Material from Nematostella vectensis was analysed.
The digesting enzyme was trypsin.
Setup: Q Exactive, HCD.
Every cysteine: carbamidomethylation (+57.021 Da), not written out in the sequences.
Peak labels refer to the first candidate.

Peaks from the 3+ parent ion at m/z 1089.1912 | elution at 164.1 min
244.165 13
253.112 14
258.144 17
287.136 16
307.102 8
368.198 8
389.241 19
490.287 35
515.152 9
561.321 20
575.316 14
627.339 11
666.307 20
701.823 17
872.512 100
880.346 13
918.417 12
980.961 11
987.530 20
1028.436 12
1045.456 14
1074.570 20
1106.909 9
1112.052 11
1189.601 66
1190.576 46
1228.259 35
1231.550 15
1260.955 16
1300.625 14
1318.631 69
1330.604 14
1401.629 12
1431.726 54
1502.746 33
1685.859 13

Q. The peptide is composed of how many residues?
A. Length: 29 residues.

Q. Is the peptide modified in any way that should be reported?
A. No.

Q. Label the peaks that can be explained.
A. y3+ +LEK 389.241, y4+ +T 490.287, y5+ +A 561.321, y8+ +PTL 872.512, y9+ +D 987.530, y10+ +S 1074.570, y11+ +D 1189.601, y12+ +E 1318.631, y13+ +L 1431.726, y14+ +A 1502.746, b6+ 627.339, b9+ +CEE 1045.456, b10+ +W 1231.550, b11+ +V 1330.604, b12+ +A 1401.629, y2-H2O+ 258.144, y12-H2O+ 1300.625, b4-H2O+ 368.198, b9-NH3+ 1028.436, int(ASQ) 287.136

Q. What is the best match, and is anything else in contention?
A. LNASQLCEEWVAFSQALEDSDPTLATLEK (99%)

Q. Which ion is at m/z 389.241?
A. At m/z 389.241 the ion is y3+, which denotes the last 3 residues (LEK), charge 1+.